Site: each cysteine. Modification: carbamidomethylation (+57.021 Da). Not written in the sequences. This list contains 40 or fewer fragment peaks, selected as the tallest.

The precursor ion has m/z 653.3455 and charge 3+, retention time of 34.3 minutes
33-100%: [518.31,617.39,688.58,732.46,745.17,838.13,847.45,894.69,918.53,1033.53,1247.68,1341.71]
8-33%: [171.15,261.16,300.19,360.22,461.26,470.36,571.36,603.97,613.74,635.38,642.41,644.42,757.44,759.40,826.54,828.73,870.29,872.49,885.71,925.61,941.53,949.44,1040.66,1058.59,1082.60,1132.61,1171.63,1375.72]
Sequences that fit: {"AVLWLKDVDADDVGTVGGK": 0.99}
Backbone bonds with an ion: 15 of 18
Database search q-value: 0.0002
Observed mass: 1957.015 Da
Order taken from the database: A1-V2, G17-K19
Ions assigned: b2 at 171.15, y3 at 261.16, y4 at 360.22, y5 at 461.26, b4 at 470.36, y6 at 518.31, b11^2 at 613.74, y7 at 617.39, y14^2 at 688.58, y8 at 732.46, y15^2 at 745.17, b7 at 826.54, y16^2 at 838.13, y9 at 847.45, y17-H2O^2 at 885.71, y17^2 at 894.69, y10 at 918.53, b8 at 925.61, y11 at 1033.53, b9 at 1040.66, y12 at 1132.61, y13 at 1247.68, b12 at 1341.71, y14 at 1375.72

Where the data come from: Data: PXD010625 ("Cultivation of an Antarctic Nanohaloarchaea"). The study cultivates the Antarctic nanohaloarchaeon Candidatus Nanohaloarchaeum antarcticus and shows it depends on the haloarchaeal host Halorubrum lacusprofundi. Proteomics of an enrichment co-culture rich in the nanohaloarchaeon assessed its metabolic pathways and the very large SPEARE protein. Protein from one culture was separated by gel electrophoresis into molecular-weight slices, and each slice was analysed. Experimental condition: run type: fraction series; organism: Candidatus Nanohaloarchaeum antarcticus with Halorubrum lacusprofundi (enrichment co-culture); material: cells (whole cell protein extract); extract: SDS-PAGE gel slice, in-gel trypsin digest; fraction: gel slice 95-175 kDa. Protein cleavage by trypsin. Instrument: Orbitrap Fusion Lumos. Expect fragment mass errors of up to 0.5 m/z.